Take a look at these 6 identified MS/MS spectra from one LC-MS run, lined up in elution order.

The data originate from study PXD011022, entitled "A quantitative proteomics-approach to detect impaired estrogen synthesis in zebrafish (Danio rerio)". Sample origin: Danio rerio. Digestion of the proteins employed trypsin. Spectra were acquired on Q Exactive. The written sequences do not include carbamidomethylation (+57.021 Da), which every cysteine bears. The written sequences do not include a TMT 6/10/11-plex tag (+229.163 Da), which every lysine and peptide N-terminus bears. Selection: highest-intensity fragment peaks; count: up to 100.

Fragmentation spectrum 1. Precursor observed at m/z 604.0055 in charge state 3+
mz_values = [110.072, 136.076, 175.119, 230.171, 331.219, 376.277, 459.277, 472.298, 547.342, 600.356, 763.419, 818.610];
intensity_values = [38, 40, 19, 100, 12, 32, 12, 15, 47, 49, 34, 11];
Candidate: LEQYTTAVQGNK
Conf.: 0.90
Molecular formula: C74[13C]8H134N18[15N]2O25; Species: Danio rerio; Stretches of unproven order: L1-E2, T5-Q9, G10-N11
Marked peaks: immonium Y 136.076 | intact tag 230.171 | y1 376.277 | b2 472.298 | y3 547.342 | b3 600.356 | b4 763.419

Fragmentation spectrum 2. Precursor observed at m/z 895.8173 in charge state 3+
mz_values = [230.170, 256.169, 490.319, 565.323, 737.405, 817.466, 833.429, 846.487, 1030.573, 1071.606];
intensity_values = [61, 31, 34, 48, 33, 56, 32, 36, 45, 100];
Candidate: SQLTGTVNVEVDAAPQQDLNK
Conf.: 0.90
Molecular formula: C109[13C]8H195N29[15N]2O40; Species: Danio rerio; Stretches of unproven order: S1-T6, V7-N8, V9-A14, P15-Q16, Q17-L19, N20-K21
Marked peaks: intact tag 230.170 | y2 490.319 | b6 817.466 | y5 846.487 | b8 1030.573 | y7 1071.606

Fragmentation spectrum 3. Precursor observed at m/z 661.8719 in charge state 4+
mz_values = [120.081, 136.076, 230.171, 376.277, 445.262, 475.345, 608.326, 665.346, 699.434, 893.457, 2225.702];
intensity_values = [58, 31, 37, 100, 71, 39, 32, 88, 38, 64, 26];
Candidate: SQYGLDITDGNQVLLVSHVK
Conf.: 0.90
Molecular formula: C112[13C]8H196N28[15N]2O36; Species: Danio rerio; Stretches of unproven order: S1-Q2, L5-D6, I7-V16, S17-H18
Marked peaks: immonium Y 136.076 | intact tag 230.171 | y1 376.277 | b2 445.262 | y2 475.345 | b3 608.326 | b4 665.346 | y4 699.434 | b6 893.457

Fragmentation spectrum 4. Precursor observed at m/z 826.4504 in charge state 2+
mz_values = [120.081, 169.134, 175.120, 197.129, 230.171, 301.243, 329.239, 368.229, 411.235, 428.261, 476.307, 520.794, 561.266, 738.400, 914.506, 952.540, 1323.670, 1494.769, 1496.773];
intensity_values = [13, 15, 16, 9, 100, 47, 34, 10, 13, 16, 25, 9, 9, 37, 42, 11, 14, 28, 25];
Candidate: VFFDLTAGGSPVGR
Conf.: 0.90
Molecular formula: C73[13C]4H119N18[15N]O21; Species: Danio rerio; Stretches of unproven order: F3-D4, L5-T6, A7-S10, P11-G13
Marked peaks: immonium F 120.081 | PV-CO internal 169.134 | y1 175.120 | PV internal 197.129 | intact tag 230.171 | a1 301.243 | b1 329.239 | y4-NH3 411.235 | y4 428.261 | b2 476.307 | b4 738.400 | y10 914.506 | b6 952.540 | y13 1323.670

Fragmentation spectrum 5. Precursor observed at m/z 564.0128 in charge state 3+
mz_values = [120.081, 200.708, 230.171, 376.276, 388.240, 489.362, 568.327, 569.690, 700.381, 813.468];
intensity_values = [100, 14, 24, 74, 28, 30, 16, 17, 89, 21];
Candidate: SAPTNLFQIIK
Conf.: 0.99
Molecular formula: C73[13C]8H134N16[15N]2O20; Species: Danio rerio; Stretches of unproven order: S1-A2, P3-N5, F7-I9
Marked peaks: immonium F 120.081 | intact tag 230.171 | y1 376.276 | b2 388.240 | y2 489.362 | b4-H2O 568.327 | b5 700.381 | b6 813.468

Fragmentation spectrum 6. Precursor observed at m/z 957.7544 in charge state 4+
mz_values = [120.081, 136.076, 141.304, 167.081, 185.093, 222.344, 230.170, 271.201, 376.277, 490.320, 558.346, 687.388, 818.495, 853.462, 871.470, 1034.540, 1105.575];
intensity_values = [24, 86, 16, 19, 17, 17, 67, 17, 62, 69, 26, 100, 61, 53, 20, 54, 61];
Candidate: ISQEPSYALSVSDFTDLPSVQQQLFTNINK
Conf.: 0.90
Molecular formula: C166[13C]8H273N39[15N]2O55; Species: Danio rerio; Stretches of unproven order: I1-Q3, P5-S6, L9-F25, T26-I28
Marked peaks: immonium F 120.081 | immonium Y 136.076 | PS-H2O internal 167.081 | PS internal 185.093 | intact tag 230.170 | y1 376.277 | y2 490.320 | b3 558.346 | b4 687.388 | y5 818.495 | b6-H2O 853.462 | b6 871.470 | b7 1034.540 | b8 1105.575